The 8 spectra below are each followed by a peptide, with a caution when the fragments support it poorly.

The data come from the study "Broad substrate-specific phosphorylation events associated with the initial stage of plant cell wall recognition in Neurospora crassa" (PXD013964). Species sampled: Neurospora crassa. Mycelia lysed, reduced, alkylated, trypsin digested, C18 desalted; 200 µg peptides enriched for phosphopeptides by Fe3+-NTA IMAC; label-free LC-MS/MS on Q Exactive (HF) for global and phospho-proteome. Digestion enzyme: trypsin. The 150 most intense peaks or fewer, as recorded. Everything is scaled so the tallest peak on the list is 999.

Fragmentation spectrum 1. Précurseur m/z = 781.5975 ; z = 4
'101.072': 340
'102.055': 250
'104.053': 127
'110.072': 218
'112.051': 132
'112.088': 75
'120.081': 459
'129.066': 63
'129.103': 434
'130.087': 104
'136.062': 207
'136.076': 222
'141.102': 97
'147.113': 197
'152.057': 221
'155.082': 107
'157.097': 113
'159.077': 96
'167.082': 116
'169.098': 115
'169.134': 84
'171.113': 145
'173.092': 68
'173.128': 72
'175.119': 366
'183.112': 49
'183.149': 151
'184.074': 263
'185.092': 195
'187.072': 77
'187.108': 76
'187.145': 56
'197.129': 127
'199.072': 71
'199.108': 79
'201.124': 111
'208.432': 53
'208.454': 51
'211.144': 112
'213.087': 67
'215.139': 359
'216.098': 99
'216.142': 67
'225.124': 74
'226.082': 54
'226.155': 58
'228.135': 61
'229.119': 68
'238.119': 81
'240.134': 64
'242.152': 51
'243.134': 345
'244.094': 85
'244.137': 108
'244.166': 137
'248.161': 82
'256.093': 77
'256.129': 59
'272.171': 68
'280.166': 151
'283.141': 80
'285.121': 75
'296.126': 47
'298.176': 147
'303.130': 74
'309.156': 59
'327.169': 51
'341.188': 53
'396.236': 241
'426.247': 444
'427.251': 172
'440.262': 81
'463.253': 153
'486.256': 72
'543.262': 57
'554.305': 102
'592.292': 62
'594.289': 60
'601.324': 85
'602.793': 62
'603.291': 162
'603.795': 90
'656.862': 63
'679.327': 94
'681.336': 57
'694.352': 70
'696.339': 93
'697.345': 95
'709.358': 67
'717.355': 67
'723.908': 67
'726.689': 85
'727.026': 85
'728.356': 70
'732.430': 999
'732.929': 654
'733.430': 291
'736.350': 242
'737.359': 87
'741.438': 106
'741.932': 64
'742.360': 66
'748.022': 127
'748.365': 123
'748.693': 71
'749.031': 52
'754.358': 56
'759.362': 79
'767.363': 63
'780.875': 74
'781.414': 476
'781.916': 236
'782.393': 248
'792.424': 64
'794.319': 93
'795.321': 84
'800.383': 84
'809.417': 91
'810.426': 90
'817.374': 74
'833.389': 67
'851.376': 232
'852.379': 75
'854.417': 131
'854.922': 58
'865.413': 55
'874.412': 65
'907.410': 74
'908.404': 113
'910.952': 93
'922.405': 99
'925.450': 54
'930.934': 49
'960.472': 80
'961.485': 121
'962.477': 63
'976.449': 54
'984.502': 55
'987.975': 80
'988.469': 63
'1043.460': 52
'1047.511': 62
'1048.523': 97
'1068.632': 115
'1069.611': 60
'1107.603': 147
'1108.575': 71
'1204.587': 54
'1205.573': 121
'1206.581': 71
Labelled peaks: 147.113 y1, 248.161 y2, 463.253 y4, 592.292 y5, 679.327 y6, 736.350 y7, 851.376 y8, 922.405 y9, 197.129 b2, 440.262 b4, 129.103 y1-H2O, 130.087 y1-NH3, 874.412 b17-H3PO4^2, 987.975 b19-H3PO4^2, 169.134 a2, 101.072 imm Q, 102.055 imm E, 104.053 imm M, 110.072 imm H, 112.088 imm R-NH3, 737.359 y7 M+1, 852.379 y8 M+1, 988.469 b19-H3PO4^2 M+1
Call: VPSRVPS[+79.9663]SVGEEGDHTMINEADGSESQTK
Conf.: 0.40
Also possible: VPSRVPSS[+79.9663]VGEEGDHTMINEADGSESQTK, probability 0.30; VPSRVPSSVGEEGDHT[+79.9663]MINEADGSESQTK, probability 0.15

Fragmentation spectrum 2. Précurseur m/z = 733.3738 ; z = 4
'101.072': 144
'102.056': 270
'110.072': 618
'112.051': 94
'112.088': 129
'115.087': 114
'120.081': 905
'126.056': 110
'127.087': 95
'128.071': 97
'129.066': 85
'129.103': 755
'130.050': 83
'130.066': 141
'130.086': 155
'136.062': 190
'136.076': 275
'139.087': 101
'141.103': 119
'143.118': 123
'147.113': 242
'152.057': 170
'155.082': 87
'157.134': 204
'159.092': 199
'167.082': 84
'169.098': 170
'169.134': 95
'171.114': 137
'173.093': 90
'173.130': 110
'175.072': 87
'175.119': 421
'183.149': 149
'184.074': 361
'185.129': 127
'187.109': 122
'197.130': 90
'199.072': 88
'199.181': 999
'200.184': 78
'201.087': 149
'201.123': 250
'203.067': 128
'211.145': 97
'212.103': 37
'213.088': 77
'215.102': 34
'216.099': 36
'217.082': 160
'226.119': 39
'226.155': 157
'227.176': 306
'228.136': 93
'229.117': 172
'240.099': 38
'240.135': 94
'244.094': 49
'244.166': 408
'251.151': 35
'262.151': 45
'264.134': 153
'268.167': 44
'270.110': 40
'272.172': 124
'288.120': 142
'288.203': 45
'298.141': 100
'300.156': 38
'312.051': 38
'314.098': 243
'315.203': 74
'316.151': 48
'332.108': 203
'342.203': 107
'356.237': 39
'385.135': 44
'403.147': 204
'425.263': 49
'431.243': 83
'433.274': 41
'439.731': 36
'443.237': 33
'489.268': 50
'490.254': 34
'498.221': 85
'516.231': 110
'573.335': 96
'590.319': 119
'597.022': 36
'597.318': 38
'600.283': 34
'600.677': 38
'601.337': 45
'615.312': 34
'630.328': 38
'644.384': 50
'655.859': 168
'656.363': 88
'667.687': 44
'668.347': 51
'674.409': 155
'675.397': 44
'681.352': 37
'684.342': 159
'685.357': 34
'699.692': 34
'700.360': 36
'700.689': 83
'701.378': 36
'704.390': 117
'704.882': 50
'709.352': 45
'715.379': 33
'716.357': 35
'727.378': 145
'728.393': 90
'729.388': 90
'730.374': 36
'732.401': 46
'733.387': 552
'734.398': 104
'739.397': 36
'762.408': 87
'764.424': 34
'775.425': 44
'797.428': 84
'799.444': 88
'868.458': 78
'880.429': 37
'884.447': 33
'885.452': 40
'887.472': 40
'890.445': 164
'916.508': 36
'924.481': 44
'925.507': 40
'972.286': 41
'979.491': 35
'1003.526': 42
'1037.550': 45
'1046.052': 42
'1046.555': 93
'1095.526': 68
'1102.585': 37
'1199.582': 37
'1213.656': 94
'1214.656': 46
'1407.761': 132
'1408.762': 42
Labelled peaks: 147.113 y1, 244.166 y2, 489.268 y5, 590.319 y6, 727.378 y7, 890.445 y8, 1003.526 y9, 1213.656 y11, 655.859 y12^2, 1407.761 y13, 704.390 y13^2, 730.374 y20^3, 227.176 b2, 342.203 b3, 129.103 y1-H2O, 130.086 y1-NH3, 226.155 y2-H2O, 709.352 y7-H2O, 916.508 y17-H3PO4^2, 1046.052 y20-H3PO4^2, 1102.585 y21-H3PO4^2, 868.458 b9-H2O, 199.181 a2, 244.094 internal-GDA, 270.110 internal-SEA-H2O, 288.120 internal-SEA, 298.141 internal-LDS-H2O, 314.098 internal-DSE-H2O, 316.151 internal-LDS, 332.108 internal-DSE, 403.147 internal-DSEA, 102.056 imm E, 110.072 imm H, 112.088 imm R-NH3, 136.076 imm Y, 200.184 a2 M+1, 656.363 y12^2 M+1, 1046.555 y20-H3PO4^2 M+1, 1214.656 y11 M+1, 1408.762 y13 M+1
Call: ILDSEALSGDARKS[+79.9663]PPPILYHTSGTPK
Conf.: 0.50
Also possible: ILDSEALS[+79.9663]GDARKSPPPILYHTSGTPK, probability 0.25; ILDS[+79.9663]EALSGDARKSPPPILYHTSGTPK, probability 0.15

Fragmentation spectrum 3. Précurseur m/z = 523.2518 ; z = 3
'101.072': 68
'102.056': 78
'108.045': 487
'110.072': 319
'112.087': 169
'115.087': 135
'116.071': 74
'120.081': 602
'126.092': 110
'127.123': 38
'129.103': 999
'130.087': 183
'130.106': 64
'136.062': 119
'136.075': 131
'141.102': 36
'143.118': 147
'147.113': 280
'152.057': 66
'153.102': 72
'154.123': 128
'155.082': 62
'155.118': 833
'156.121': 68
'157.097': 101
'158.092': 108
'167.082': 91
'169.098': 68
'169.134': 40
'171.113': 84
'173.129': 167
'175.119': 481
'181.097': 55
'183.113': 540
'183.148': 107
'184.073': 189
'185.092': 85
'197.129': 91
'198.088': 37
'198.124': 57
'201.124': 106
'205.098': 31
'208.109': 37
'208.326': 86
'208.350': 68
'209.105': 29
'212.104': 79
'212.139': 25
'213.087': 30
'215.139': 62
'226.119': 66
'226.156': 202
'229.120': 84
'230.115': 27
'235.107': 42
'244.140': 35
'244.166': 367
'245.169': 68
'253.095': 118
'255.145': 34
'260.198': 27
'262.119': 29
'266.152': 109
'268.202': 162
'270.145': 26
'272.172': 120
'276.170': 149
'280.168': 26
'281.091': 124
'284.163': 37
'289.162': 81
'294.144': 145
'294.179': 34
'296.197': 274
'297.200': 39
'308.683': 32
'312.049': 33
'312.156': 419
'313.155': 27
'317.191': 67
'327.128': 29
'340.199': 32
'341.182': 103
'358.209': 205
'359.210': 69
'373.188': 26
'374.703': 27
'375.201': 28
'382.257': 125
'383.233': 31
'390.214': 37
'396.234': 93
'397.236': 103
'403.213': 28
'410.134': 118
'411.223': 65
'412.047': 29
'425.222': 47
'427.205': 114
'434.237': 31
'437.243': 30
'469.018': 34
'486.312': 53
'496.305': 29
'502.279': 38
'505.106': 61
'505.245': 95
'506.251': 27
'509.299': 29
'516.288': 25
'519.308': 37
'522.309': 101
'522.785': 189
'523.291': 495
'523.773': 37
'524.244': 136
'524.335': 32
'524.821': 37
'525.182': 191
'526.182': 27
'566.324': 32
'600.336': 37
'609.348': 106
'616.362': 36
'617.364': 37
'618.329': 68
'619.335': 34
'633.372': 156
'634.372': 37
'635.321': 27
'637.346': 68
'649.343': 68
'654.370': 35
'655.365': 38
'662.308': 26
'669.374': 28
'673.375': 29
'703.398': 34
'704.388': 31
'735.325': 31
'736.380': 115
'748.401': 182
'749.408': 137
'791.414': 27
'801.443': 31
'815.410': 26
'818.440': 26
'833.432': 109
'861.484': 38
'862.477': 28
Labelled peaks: 175.119 y1, 289.162 y3, 502.279 y5, 649.343 y6, 736.380 y7, 833.432 y8, 244.140 b2, 525.182 b5, 735.325 b7, 158.092 y1-NH3, 815.410 y8-H2O, 427.205 b5-H3PO4, 637.346 b7-H3PO4, 411.223 b9-H3PO4^2, 112.087 imm R-NH3, 120.081 imm F, 526.182 b5 M+1
Call: RSS[+79.9663]GGPLPSFNVGGR
Conf.: 0.85
Also possible: RS[+79.9663]SGGPLPSFNVGGR, probability 0.15
PTMs: phosphorylation on S3 | Theoretical neutral mass: 1566.7304 Da | Precursor mass error: +2.0 ppm | Intensity explained: 15%

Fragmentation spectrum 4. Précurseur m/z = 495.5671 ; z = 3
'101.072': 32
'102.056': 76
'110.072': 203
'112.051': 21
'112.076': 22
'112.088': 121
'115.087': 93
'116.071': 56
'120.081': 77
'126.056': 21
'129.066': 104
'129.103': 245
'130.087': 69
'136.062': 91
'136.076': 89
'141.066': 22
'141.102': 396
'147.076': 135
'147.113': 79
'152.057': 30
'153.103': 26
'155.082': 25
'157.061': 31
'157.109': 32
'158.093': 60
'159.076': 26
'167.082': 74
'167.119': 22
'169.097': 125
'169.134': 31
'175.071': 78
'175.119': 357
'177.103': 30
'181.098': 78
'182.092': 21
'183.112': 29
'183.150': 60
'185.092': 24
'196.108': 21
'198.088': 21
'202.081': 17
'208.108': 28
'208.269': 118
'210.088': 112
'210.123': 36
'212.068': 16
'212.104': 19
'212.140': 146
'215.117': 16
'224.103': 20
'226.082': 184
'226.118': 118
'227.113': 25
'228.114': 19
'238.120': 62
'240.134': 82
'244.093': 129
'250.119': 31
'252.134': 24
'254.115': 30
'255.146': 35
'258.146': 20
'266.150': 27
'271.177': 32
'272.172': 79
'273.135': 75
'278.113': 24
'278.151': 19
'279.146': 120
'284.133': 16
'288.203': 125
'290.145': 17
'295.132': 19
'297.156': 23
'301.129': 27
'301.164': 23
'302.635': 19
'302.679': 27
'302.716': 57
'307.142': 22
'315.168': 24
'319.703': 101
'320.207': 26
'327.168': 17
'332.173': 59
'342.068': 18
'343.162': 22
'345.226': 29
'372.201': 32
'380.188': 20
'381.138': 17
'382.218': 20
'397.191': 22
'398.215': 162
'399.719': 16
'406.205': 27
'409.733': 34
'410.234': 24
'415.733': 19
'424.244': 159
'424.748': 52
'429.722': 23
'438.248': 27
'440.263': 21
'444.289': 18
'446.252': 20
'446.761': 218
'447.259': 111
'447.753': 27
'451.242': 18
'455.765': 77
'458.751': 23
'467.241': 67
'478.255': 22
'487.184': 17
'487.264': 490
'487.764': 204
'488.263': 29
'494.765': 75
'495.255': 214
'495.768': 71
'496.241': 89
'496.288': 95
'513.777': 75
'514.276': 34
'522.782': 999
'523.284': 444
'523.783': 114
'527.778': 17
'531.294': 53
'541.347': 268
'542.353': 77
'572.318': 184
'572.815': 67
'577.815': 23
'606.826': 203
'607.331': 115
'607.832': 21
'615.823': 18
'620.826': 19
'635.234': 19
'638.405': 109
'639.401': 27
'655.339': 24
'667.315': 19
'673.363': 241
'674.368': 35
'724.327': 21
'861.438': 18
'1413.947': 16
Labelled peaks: 175.119 y1, 406.205 y4, 673.363 y7, 458.751 y9^2, 487.264 y10^2, 522.782 y11^2, 572.318 y12^2, 175.071 b2, 342.068 b3, 157.109 y1-H2O, 158.093 y1-NH3, 301.164 y3-H2O, 478.255 y10-H2O^2, 513.777 y11-H2O^2, 606.826 y13-H3PO4^2, 157.061 b2-H2O, 244.093 b3-H3PO4, 343.162 b4-H3PO4, 147.076 a2, 240.134 internal-GLS-H2O, 258.146 internal-GLS, 315.168 internal-VAGS, 372.201 internal-AGSR, 398.215 internal-GSRP, 112.088 imm R-NH3, 487.764 y10^2 M+1, 488.263 y10^2 M+2, 514.276 y11-H2O^2 M+1, 523.284 y11^2 M+1, 523.783 y11^2 M+2, 572.815 y12^2 M+1, 607.331 y13-H3PO4^2 M+1, 607.832 y13-H3PO4^2 M+2, 674.368 y7 M+1
Call: SSS[+79.9663]VAGSRPGLSGSR
Conf.: 0.98
Also possible: none
PTMs: phosphorylation on S3 | Theoretical neutral mass: 1483.6780 Da | Precursor mass error: +1.0 ppm | Intensity explained: 41%

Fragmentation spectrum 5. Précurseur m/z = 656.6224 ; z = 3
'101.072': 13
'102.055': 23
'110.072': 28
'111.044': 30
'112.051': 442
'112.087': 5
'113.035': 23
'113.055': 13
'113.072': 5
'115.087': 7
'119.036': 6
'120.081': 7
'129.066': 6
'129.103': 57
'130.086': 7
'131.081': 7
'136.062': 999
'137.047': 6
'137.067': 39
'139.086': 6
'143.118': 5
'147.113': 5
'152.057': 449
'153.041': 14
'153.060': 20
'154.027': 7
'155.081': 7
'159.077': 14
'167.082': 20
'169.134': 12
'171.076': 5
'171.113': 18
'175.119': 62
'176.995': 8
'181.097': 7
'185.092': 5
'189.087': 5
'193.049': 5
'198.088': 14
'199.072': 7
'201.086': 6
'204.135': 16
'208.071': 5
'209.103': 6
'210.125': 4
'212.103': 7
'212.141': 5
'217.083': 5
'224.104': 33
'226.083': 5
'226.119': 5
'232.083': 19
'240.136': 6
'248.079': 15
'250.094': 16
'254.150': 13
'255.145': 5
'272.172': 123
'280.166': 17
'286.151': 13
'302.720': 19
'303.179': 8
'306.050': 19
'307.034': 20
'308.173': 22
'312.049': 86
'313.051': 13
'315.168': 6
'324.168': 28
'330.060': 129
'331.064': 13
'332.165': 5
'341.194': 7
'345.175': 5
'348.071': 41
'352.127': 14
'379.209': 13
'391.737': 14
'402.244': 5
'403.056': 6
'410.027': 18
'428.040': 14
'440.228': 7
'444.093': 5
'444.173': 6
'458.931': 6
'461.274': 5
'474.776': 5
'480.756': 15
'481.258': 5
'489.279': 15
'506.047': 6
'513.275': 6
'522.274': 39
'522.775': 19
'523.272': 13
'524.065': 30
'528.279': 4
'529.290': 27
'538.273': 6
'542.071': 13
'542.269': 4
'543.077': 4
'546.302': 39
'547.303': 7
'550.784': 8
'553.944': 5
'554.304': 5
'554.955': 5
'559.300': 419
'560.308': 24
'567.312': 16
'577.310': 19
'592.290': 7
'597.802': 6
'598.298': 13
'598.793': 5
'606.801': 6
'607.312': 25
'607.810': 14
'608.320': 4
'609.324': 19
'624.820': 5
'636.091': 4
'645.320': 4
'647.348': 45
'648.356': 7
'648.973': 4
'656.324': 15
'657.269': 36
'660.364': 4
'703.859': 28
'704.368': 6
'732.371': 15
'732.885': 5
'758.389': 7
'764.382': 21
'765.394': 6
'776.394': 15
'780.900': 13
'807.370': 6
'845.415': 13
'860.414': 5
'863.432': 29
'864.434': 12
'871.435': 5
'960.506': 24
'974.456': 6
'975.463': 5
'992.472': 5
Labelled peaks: 175.119 y1, 303.179 y2, 402.244 y3, 489.279 y4, 546.302 y5, 647.348 y6, 776.394 y7, 863.432 y8, 992.472 y9, 171.113 b2, 308.173 b3, 379.209 b4, 286.151 y2-NH3, 315.168 y6-H2O^2, 758.389 y7-H2O, 845.415 y8-H2O, 974.456 y9-H2O, 592.290 b7-H2O, 332.165 b8-H2O^2, 807.370 b10-H3PO4, 444.173 b10-H2O^2, 143.118 a2, 101.072 imm Q, 102.055 imm E, 110.072 imm H, 112.087 imm R-NH3, 547.303 y5 M+1, 648.356 y6 M+1, 864.434 y8 M+1, 975.463 y9-H2O M+1
Call: AVHAGSSAGS[+79.9663]AESETGSVQR
Conf.: 0.30
Also possible: AVHAGSSAGSAES[+79.9663]ETGSVQR, probability 0.25; AVHAGSS[+79.9663]AGSAESETGSVQR, probability 0.15; AVHAGS[+79.9663]SAGSAESETGSVQR, probability 0.15

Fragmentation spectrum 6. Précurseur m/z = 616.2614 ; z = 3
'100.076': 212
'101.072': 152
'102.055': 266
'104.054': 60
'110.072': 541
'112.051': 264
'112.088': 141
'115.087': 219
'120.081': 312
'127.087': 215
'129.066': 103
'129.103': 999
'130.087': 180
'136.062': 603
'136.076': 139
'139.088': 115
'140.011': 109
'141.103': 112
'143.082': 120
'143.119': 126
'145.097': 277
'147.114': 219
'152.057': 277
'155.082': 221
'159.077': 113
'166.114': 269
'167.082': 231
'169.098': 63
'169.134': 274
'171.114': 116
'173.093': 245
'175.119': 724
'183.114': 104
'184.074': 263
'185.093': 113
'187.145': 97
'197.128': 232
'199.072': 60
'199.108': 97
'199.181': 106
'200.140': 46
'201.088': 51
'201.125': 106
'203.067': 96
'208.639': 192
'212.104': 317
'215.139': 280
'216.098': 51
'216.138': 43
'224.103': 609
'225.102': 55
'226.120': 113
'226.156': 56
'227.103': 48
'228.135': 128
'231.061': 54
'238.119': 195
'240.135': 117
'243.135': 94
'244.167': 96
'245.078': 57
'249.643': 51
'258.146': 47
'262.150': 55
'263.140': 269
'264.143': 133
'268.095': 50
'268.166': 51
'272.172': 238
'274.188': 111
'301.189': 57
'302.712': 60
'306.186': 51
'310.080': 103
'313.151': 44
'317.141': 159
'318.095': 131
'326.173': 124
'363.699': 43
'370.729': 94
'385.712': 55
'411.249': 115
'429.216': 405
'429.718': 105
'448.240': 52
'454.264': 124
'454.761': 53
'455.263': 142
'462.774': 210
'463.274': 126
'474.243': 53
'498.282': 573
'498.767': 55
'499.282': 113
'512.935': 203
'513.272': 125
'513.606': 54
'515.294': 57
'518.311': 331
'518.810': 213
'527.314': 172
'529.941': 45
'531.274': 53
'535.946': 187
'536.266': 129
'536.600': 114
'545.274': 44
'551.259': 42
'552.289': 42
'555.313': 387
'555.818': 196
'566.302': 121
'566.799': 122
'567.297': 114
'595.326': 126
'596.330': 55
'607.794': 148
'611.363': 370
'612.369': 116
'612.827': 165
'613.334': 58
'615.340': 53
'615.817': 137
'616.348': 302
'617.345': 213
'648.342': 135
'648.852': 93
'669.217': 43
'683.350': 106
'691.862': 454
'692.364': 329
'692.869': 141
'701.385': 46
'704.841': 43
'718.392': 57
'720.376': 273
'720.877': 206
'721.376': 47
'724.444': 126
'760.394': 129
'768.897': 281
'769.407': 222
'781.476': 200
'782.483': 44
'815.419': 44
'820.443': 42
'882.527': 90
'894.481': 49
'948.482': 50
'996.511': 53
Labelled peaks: 175.119 y1, 274.188 y2, 411.249 y3, 498.282 y4, 249.643 y4^2, 611.363 y5, 306.186 y5^2, 724.444 y6, 781.476 y7, 882.527 y8, 317.141 b2, 159.077 b2^2, 669.217 b5, 101.072 imm Q, 102.055 imm E, 110.072 imm H, 112.088 imm R-NH3, 499.282 y4 M+1, 612.369 y5 M+1, 782.483 y7 M+1
Call: RC[+57.0215]S[+79.9663]GQS[+79.9663]ETGLISHVR
Conf.: 0.75
Also possible: RC[+57.0215]SGQS[+79.9663]ET[+79.9663]GLISHVR, probability 0.20; RC[+57.0215]S[+79.9663]GQSET[+79.9663]GLISHVR, probability 0.05

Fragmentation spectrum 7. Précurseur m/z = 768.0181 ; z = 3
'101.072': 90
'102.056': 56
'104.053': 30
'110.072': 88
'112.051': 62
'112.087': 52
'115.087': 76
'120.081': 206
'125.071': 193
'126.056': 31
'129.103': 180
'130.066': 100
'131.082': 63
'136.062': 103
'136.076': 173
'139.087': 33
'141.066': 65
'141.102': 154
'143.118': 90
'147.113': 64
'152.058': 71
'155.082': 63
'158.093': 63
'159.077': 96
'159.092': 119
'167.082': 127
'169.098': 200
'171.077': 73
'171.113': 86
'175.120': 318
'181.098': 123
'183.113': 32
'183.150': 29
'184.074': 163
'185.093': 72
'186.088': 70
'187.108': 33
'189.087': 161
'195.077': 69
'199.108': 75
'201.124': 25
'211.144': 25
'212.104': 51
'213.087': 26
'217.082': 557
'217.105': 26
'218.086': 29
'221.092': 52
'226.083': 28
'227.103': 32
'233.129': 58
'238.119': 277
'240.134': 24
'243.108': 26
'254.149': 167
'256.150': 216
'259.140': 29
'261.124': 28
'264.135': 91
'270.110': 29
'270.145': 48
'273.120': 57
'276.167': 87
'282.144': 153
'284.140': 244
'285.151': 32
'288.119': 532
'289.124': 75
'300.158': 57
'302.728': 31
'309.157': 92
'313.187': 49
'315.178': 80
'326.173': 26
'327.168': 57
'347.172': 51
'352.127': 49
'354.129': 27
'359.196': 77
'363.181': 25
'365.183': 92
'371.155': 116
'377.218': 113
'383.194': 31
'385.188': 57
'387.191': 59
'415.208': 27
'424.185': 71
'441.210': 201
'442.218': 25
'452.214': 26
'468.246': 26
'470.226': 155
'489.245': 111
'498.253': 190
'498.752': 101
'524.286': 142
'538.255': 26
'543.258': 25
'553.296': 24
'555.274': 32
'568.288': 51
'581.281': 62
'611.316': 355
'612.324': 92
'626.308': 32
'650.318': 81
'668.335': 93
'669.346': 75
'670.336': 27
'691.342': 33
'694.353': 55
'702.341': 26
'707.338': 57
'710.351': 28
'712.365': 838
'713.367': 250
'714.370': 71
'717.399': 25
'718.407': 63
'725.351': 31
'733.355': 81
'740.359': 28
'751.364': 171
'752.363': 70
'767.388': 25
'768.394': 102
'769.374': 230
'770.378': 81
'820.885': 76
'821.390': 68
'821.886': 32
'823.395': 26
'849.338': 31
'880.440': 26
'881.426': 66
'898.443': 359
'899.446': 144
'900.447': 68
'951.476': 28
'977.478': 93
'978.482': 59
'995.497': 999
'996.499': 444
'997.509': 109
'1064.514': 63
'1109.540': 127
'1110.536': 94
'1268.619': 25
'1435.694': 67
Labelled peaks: 175.120 y1, 276.167 y2, 377.218 y3, 524.286 y4, 611.316 y5, 712.365 y6, 898.443 y7, 995.497 y8, 498.253 y8^2, 1109.540 y9, 555.274 y9^2, 1435.694 y13, 217.082 b2, 288.119 b3, 387.191 b4, 158.093 y1-NH3, 259.140 y2-NH3, 694.353 y6-H2O, 880.440 y7-H2O, 881.426 y7-NH3, 441.210 y7-NH3^2, 977.478 y8-H2O, 489.245 y8-H2O^2, 270.110 b3-H2O, 470.226 b5-H3PO4, 849.338 b8-H2O, 189.087 a2, 359.196 a4, 131.082 internal-AS-CO, 141.066 internal-AS-H2O, 141.102 internal-PA-CO, 143.118 internal-AV-CO, 159.077 internal-AS, 169.098 internal-PA, 171.113 internal-AV, 181.098 internal-PT-H2O, 186.088 internal-AN, 199.108 internal-PT, 212.104 internal-NP, 270.145 internal-TPA, 273.120 internal-SAN, 282.144 internal-EAV-H2O, 284.140 internal-PW, 300.158 internal-EAV, 327.168 internal-PASA, 352.127 internal-AVT[+79.9663], 385.188 internal-PWT, 468.246 internal-PTTPA, 102.056 imm E, 112.087 imm R-NH3, 120.081 imm F, 159.092 imm W, 218.086 b2 M+1, 289.124 b3 M+1, 498.752 y8^2 M+1, 612.324 y5 M+1, 713.367 y6 M+1, 714.370 y6 M+2, 899.446 y7 M+1, 900.447 y7 M+2, 978.482 y8-H2O M+1, 996.499 y8 M+1, 997.509 y8 M+2, 1110.536 y9 M+1
Call: SEAVT[+79.9663]PTTPASANPWTSFTTR
Conf.: 0.80
Also possible: SEAVTPTT[+79.9663]PASANPWTSFTTR, probability 0.10; SEAVTPT[+79.9663]TPASANPWTSFTTR, probability 0.05

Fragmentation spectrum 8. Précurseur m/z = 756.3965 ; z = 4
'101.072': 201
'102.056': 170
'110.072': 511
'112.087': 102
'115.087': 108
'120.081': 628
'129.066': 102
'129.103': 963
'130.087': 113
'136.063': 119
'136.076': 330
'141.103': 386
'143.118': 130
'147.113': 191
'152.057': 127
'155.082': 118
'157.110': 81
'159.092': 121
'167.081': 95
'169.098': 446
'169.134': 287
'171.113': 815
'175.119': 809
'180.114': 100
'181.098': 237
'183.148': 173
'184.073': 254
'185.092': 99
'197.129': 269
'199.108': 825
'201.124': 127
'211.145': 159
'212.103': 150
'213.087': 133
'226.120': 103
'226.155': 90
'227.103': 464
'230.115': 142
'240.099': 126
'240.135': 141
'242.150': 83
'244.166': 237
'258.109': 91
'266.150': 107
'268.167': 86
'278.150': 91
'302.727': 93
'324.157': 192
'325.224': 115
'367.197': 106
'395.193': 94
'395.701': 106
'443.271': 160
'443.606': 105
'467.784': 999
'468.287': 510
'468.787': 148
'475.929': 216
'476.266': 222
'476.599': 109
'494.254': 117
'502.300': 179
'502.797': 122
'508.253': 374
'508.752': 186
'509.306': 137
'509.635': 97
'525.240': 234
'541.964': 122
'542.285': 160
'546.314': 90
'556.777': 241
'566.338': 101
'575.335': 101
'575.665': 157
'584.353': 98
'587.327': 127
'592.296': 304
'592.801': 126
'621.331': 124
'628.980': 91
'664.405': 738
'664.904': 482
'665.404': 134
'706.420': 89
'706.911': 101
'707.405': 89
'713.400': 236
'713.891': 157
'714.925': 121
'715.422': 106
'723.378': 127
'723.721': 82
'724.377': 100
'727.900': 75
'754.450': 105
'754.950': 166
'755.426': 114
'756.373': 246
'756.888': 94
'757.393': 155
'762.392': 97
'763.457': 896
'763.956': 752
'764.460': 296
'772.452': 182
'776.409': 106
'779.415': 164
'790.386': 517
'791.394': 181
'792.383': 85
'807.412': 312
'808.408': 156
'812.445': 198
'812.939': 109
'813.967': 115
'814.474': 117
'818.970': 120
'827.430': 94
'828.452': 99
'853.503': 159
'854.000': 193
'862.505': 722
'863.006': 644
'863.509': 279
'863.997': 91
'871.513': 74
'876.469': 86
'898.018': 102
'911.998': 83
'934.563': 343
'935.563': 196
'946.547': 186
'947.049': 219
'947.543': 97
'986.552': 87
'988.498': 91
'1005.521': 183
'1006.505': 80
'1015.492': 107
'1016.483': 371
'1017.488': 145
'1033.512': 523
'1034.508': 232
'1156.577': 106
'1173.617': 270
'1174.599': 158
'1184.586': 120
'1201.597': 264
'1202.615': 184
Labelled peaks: 175.119 y1, 584.353 y6, 934.563 y9, 467.784 y9^2, 713.400 y13^2, 475.929 y13^3, 812.445 y15^2, 541.964 y15^3, 258.109 b2, 807.412 b7, 1033.512 b9, 1201.597 b11, 157.110 y1-H2O, 502.300 y10-H3PO4^2, 542.285 y10-H2O^2, 566.338 y11-H3PO4^2, 664.405 y13-H3PO4^2, 714.925 y14-H3PO4^2, 763.457 y15-H3PO4^2, 813.967 y16-H3PO4^2, 862.505 y17-H3PO4^2, 898.018 y18-H3PO4^2, 946.547 y19-H3PO4^2, 240.099 b2-H2O, 525.240 b4-NH3, 790.386 b7-NH3, 395.701 b7-NH3^2, 1015.492 b9-H2O, 1016.483 b9-NH3, 508.253 b9-H2O^2, 556.777 b10-H2O^2, 1184.586 b11-NH3, 592.296 b11-H2O^2, 101.072 a1, 230.115 a2, 779.415 a7, 141.103 internal-PA-CO, 155.082 internal-GP, 169.098 internal-PA, 169.134 internal-PV-CO, 171.113 internal-PT-CO, 181.098 internal-PT-H2O, 197.129 internal-PV, 199.108 internal-PT, 226.120 internal-GPA, 227.103 internal-PE, 240.135 internal-PAA, 266.150 internal-PPA, 324.157 internal-PEP, 325.224 internal-PVK, 367.197 internal-PAPT, 395.193 internal-PAPE, 102.056 imm E, 112.087 imm R-NH3, 468.287 y9^2 M+1, 468.787 y9^2 M+2, 476.266 y13^3 M+1, 476.599 y13^3 M+2, 502.797 y10-H3PO4^2 M+1, 508.752 b9-H2O^2 M+1, 592.801 b11-H2O^2 M+1, 664.904 y13-H3PO4^2 M+1, 665.404 y13-H3PO4^2 M+2, 715.422 y14-H3PO4^2 M+1, 763.956 y15-H3PO4^2 M+1, 764.460 y15-H3PO4^2 M+2, 791.394 b7-NH3 M+1, 808.408 b7 M+1, 814.474 y16-H3PO4^2 M+1, 863.006 y17-H3PO4^2 M+1, 863.509 y17-H3PO4^2 M+2, 935.563 y9 M+1, 947.049 y19-H3PO4^2 M+1, 947.543 y19-H3PO4^2 M+2, 1017.488 b9-NH3 M+1, 1034.508 b9 M+1
Call: QEQRPPAPEPAPTPTPVKS[+79.9663]PPRGPAALR
Conf.: 0.90
Also possible: none
PTMs: phosphorylation on S19 | Theoretical neutral mass: 3021.5550 Da | Precursor mass error: +0.6 ppm | Intensity explained: 65%